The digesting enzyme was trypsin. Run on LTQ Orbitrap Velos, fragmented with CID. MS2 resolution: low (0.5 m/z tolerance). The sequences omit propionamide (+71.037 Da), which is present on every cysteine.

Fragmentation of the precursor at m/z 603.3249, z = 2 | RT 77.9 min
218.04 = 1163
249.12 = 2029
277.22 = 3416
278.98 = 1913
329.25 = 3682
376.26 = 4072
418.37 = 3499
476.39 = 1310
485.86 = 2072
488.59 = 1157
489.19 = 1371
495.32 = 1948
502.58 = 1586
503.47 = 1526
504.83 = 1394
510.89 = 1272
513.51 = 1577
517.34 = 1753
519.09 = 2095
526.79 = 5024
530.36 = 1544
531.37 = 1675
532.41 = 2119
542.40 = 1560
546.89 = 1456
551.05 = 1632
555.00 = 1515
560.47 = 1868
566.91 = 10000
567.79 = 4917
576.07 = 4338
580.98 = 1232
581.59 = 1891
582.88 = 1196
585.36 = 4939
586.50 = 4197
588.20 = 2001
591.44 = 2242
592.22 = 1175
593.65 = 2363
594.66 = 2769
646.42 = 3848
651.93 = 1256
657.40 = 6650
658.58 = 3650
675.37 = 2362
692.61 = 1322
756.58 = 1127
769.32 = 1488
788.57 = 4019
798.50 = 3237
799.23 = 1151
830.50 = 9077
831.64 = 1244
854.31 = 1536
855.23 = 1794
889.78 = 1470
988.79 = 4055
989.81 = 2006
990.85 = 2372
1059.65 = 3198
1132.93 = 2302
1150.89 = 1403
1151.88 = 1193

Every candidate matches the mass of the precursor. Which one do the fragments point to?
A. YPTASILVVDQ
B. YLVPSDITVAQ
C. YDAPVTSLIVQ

Selected: B, YLVPSDITVAQ.

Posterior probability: 0.99
Identified fragments: 218.04 [y2] | 277.22 [b2] | 376.26 [b3] | 418.37 [y4] | 531.37 [y5] | 532.41 [a5] | 542.40 [b5-H2O] | 560.47 [b5] | 594.66 [prec-H2O++] | 646.42 [y6] | 657.40 [b6-H2O] | 658.58 [b6-H2O isotope] | 675.37 [b6] | 788.57 [b7] | 830.50 [y8] | 831.64 [y8 isotope] | 1059.65 [b10]